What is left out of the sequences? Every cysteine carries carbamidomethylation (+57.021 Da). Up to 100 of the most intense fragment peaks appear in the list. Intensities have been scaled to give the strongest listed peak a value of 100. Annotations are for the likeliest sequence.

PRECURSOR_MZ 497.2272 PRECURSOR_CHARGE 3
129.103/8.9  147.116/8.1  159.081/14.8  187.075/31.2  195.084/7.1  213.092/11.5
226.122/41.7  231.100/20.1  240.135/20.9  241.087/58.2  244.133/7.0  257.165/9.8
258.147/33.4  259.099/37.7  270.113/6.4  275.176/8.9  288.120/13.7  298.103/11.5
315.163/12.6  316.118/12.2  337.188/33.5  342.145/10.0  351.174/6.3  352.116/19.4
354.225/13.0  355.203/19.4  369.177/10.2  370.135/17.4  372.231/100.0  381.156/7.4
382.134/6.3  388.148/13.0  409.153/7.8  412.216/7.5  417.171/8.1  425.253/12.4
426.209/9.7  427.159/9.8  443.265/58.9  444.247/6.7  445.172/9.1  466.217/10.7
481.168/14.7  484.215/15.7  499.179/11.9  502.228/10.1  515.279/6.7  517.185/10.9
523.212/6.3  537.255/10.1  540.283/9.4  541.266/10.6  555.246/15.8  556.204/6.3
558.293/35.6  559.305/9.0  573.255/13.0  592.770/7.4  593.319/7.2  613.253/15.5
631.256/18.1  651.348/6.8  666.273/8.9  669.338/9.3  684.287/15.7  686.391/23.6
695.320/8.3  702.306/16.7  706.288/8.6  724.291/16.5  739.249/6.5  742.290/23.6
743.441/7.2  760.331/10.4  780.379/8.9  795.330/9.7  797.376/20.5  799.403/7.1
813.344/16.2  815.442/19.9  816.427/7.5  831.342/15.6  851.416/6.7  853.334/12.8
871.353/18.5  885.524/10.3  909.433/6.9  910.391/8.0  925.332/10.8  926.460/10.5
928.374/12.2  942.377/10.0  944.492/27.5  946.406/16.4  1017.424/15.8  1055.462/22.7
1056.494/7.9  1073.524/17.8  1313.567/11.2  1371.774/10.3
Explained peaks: 147.116 [y1], 275.176 [y2], 372.231 [y3], 443.265 [y4], 558.293 [y5], 686.391 [y6], 815.442 [y7], 944.492 [y8], 1073.524 [y9], 537.255 [y9++], 159.081 [b2], 288.120 [b3], 417.171 [b4], 129.103 [y1-H2O], 257.165 [y2-H2O], 258.147 [y2-NH3], 354.225 [y3-H2O], 355.203 [y3-NH3], 425.253 [y4-H2O], 540.283 [y5-H2O], 541.266 [y5-NH3], 926.460 [y8-H2O], 1056.494 [y9-NH3], 592.770 [y10-H2O++], 1313.567 [y11-H2O], 270.113 [b3-H2O], 298.103 [int. GEE-H2O], 316.118 [int. GEE], 502.228 [int. EEKD], 517.185 [int. EEEE], 559.305 [y5 M+1]
Matches:
  TGEEEEEKDAPQK, confident, 99%
PTMs: none
Calculated mass: 1488.6580 Da
Precursor mass error: +1.2 ppm
Cleavages seen: 11 of 12
Source protein: Protein disulfide-isomerase (LOC115582785, A0A671XCS0)
Protein positions: 49-61
Neutral mass: 1488.660 Da

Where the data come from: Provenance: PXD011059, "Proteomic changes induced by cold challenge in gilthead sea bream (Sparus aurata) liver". Organism(s): Sparus aurata. Recorded for this sample: material: liver (pool of three fish); time: t2 (end of 4-week cold maintenance at 11 °C); medium: experimental feed formulation; setting: recirculating aquaculture system tanks; extract: urea/thiourea/CHAPS protein extract, filter-aided tryptic digest. Proteolysis: trypsin. What were the spectra measured on? Q-Tof Ultima.